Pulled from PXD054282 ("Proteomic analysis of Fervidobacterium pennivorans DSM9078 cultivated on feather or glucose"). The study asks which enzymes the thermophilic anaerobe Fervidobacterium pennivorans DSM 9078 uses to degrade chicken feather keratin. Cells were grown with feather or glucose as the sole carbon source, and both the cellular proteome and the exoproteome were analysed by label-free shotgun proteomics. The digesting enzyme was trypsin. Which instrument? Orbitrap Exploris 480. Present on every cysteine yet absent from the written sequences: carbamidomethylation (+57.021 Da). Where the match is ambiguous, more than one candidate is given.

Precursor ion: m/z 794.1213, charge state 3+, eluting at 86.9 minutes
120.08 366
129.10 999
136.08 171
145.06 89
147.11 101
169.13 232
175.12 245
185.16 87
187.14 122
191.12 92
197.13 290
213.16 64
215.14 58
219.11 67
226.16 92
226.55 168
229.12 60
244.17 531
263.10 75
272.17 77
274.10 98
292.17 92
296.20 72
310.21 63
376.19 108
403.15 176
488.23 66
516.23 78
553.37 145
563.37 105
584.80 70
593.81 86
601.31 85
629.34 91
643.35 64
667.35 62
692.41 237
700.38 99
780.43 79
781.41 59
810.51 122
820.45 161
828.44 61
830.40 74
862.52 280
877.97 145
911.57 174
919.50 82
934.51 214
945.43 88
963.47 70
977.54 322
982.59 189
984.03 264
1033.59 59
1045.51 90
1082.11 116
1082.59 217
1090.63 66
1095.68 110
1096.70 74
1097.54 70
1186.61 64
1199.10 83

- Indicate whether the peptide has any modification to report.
  Modifications to report: none.

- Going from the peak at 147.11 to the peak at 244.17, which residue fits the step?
  The observed gap, 97.06, agrees with the residue mass of proline (P), 97.05.

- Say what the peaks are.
  y1	147.11
y2	244.17
y5	553.37
y8	810.51
y9	911.57
y10	982.59
y11	1095.68
b2	145.06
b3	274.10
b4	403.15
b5	516.23
b7	830.40
b8	945.43
b10	1186.61
b10(2+)	593.81
b11(2+)	643.35
y1-H2O	129.10
y2-H2O	226.16
b10-H2O(2+)	584.80
a5	488.23
internal LPV	310.21

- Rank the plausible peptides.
  SGEEIKWDKLVLATGSLPVIPK - 0.99

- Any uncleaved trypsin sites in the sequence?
  Yes: after K6 and K9 (2 in all).